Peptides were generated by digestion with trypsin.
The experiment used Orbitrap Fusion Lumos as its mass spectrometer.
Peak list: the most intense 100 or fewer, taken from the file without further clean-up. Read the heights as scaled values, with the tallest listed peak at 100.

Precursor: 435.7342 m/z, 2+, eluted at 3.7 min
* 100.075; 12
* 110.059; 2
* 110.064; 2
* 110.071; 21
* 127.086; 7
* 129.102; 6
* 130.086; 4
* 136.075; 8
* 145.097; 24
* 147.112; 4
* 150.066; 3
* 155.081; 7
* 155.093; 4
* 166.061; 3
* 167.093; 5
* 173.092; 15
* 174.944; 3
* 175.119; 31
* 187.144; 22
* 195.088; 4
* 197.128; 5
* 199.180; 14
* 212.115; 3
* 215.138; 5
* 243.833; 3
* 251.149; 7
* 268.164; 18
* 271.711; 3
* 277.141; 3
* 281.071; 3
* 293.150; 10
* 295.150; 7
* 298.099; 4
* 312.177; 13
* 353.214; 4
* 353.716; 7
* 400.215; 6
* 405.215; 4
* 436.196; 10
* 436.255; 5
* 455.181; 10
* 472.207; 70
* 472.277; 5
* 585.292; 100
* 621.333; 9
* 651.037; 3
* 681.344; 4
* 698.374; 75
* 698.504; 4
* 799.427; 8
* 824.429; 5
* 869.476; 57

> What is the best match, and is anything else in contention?
ATLLC(+57.02)HR, very strong

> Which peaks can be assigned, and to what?
585.292 is y4 | 698.374 is y5 | 472.207 is y3 | 175.119 is y1 | 145.097 is a2 | 187.144 is TL-CO internal | 110.071 is imm. H | 268.164 is b3-H2O | 173.092 is b2 | 312.177 is y2 | 293.150 is y4(2+) | 455.181 is y3-NH3 | 799.427 is y6 | 155.081 is b2-H2O | 295.150 is y2-NH3 | 400.215 is y6(2+) | 197.128 is TL-H2O internal | 215.138 is TL internal | 298.099 is C(+57.02)H internal | 681.344 is y5-NH3

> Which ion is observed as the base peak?
What appears at m/z 585.292 is y4, namely the last 4 residues (LCHR), charge 1+.

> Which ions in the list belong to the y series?
y1, y2, y3, y4, y5 and y6.

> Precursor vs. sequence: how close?
Calculation gives m/z 435.7344, hence an error of -0.4 ppm.

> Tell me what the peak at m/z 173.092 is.
The identity of the m/z 173.092 peak is b2: the first 2 residues (AT), charge 1+.